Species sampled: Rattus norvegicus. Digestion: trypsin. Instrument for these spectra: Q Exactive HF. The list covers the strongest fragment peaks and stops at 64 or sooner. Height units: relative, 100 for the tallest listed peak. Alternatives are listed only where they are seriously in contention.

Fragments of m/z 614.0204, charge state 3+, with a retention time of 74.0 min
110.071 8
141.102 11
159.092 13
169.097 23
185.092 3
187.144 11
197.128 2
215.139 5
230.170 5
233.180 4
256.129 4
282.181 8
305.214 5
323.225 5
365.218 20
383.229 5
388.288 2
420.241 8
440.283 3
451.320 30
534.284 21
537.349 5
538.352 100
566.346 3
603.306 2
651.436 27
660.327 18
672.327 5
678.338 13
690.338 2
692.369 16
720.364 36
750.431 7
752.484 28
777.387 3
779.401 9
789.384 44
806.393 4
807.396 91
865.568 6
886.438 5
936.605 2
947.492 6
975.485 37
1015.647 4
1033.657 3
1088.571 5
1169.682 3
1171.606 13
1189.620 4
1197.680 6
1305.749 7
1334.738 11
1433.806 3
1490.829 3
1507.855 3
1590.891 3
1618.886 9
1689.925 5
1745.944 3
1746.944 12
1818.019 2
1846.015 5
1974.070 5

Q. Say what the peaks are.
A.
y2	538.352
b4	807.396
b4-H2O	789.384
b6	975.485
b3	720.364
y1	451.320
y4	752.484
y3	651.436
int PA	169.097
b2	534.284
a3	692.369
b8-H2O	1171.606
imm W	159.092
int PA-CO	141.102
int LT-CO	187.144
a4	779.401
b1	420.241
int PAL	282.181
y5	865.568
a6	947.492
cleaved tag	305.214
b5-H2O	886.438
int PALT	383.229
b7	1088.571
int LT	215.139
b8	1189.620
y7-H2O	1015.647
int SPA	256.129
y7	1033.657
int SP	185.092
y6	936.605
int LT-H2O	197.128

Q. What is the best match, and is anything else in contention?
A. (tmtpro)-DNWSPALTISK(tmtpro) (prob. 0.99)